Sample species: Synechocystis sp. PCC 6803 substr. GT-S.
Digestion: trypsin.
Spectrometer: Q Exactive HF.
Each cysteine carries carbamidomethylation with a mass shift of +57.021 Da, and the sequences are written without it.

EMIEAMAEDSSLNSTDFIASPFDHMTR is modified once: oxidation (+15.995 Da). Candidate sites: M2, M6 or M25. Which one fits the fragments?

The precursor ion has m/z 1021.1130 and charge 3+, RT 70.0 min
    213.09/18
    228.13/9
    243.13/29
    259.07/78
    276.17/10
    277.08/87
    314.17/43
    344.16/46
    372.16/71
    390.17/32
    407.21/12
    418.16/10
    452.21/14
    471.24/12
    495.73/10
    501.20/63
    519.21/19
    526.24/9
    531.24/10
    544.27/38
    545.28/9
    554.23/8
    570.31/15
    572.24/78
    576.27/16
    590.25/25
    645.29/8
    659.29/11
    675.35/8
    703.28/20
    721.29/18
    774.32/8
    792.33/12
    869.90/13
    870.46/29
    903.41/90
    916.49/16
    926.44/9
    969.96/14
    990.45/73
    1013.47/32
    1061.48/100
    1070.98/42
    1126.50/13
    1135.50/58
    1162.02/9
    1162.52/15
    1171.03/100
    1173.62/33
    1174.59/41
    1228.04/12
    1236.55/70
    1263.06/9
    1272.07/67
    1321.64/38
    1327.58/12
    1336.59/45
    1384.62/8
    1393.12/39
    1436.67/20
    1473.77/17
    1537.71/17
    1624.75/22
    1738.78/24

M2 is the modified position, so the peptide reads EM[+15.9949]IEAMAEDSSLNSTDFIASPFDHMTR. When tested against b(2) at 277.08, y(22)++ at 1236.55 and y(23)++ at 1272.07, the placement at M2 holds and the placement at M6 does not. The site that agrees with y(7) at 903.41, y(9) at 1061.48 and y(21)++ at 1171.03 is M2 and not M25.

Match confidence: 99%
Peak identities: 213.09 (b(2)-CH4SO); 228.13 (internal LN); 243.13 (internal IE); 259.07 (b(2)-H2O); 276.17 (y(2)); 277.08 (b(2)); 314.17 (internal IEA); 372.16 (b(3)-H2O); 390.17 (b(3)); 407.21 (y(3)); 452.21 (y(7)++); 495.73 (y(8)++); 501.20 (b(4)-H2O); 519.21 (b(4)); 531.24 (y(9)++); 544.27 (y(4)); 572.24 (b(5)-H2O); 590.25 (b(5)); 659.29 (y(5)); 703.28 (b(6)-H2O); 721.29 (b(6)); 774.32 (b(7)-H2O); 792.33 (b(7)); 869.90 (y(15)++); 903.41 (y(7)); 926.44 (y(16)++); 969.96 (y(17)++); 990.45 (y(8)); 1013.47 (y(18)++); 1061.48 (y(9)); 1070.98 (y(19)++); 1126.50 (y(20)-H2O++); 1135.50 (y(20)++); 1162.02 (y(21)-H2O++); 1162.52 (y(21)-NH3++); 1171.03 (y(21)++); 1228.04 (y(22)-NH3++); 1236.55 (y(22)++); 1263.06 (y(23)-H2O++); 1272.07 (y(23)++); 1321.64 (y(11)); 1327.58 (y(24)-H2O++); 1336.59 (y(24)++); 1384.62 (y(25)-NH3++); 1393.12 (y(25)++); 1436.67 (y(12)); 1537.71 (y(13)); 1624.75 (y(14)); 1738.78 (y(15))